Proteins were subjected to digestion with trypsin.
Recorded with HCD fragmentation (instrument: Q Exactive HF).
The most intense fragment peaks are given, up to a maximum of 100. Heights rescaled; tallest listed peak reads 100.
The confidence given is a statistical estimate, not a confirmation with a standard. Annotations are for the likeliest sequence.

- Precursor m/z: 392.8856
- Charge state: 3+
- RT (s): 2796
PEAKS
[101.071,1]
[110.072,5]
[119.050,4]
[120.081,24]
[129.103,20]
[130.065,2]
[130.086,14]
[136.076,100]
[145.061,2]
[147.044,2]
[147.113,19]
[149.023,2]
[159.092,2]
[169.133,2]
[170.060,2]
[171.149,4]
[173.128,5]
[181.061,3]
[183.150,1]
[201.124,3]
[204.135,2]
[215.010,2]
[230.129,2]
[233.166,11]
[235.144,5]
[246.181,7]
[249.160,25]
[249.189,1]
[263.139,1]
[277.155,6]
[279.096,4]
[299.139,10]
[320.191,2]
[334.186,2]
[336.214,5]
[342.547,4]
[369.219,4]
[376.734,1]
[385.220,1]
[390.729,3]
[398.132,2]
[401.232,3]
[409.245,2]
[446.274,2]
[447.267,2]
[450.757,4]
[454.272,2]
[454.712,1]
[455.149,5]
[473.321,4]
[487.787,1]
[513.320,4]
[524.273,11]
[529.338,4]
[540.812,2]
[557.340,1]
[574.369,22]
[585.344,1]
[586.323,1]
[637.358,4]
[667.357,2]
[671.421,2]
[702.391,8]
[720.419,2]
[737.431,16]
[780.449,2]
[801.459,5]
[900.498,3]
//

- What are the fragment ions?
  136.076 -> imm. Y; 249.160 -> a2; 574.369 -> y5; 129.103 -> y1-H2O; 147.113 -> y1; 737.431 -> y6; 130.086 -> y1-NH3; 277.155 -> b2; 450.757 -> y7++; 473.321 -> y4; 369.219 -> y6++; 900.498 -> y7; 557.340 -> y5-NH3

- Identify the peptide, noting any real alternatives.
  YLYYTGRIK
Reliability: 0.99

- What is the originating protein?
  26S proteasome non-ATPase regulatory subunit 3 (Psmd3, P14685), residues 284 to 292.

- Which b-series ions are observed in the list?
  b2.

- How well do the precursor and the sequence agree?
  Against the calculated m/z of 392.8852, the error is +0.9 ppm.

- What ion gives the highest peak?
  At m/z 136.076 the ion is imm. Y, which denotes the immonium ion of tyrosine.